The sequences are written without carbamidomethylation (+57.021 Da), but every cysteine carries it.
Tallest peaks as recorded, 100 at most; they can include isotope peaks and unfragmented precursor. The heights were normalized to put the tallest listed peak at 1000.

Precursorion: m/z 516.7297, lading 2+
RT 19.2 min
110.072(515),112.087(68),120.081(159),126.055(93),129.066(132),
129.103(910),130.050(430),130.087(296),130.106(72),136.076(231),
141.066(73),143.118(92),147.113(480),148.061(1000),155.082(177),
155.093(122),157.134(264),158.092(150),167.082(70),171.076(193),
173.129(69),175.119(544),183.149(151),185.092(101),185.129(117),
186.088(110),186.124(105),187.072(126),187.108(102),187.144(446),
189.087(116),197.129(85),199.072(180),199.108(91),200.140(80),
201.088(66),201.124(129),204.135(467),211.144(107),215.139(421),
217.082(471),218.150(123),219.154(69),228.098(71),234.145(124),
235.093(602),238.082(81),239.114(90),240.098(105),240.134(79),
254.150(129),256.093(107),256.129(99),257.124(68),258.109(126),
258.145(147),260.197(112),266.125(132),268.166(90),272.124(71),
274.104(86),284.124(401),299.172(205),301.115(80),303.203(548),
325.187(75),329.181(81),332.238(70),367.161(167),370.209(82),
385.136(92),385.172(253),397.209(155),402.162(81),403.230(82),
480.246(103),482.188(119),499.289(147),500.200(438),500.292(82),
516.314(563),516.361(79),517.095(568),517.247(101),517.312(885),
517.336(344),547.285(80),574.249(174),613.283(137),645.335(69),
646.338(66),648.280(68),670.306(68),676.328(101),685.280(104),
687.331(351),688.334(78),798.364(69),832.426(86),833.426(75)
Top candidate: LPGETDGQSE
Assignment confidence: firm, 99%
Molecular formula: C41H65N11O20; Share of listed intensity explained: 25%; Bonds covered: 7 of 9; Source protein: Lysophospholipase-like protein 1 (Lyplal1, Q3UFF7); Protein positions: 230-239; Measured neutral mass: 1031.445 Da; Order taken from the database: L1-P2, T5-D6
Annotated peaks: 148.061: y1; 235.093: y2; 211.144: b2; 268.166: b3; 397.209: b4; 613.283: b6; 670.306: b7; 798.364: b8; 130.050: y1-H2O; 217.082: y2-H2O; 402.162: y4-H2O; 480.246: b5-H2O; 183.149: a2; 256.093: internal TDG-H2O; 274.104: internal TDG; 284.124: internal PGE; 301.115: internal DGQ; 385.172: internal PGET; 500.200: internal PGETD

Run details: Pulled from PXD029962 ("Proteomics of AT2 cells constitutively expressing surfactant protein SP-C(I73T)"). Sample species: Mus musculus. Sample conditions: strain: C57BL/6J; material: isolated lung alveolar type 2 cells; genotype: Sftpc I73T knock-in (I73T/CreERT). Proteolytic enzyme: trypsin. Mass spectrometer Q Exactive HF, fragmentation HCD.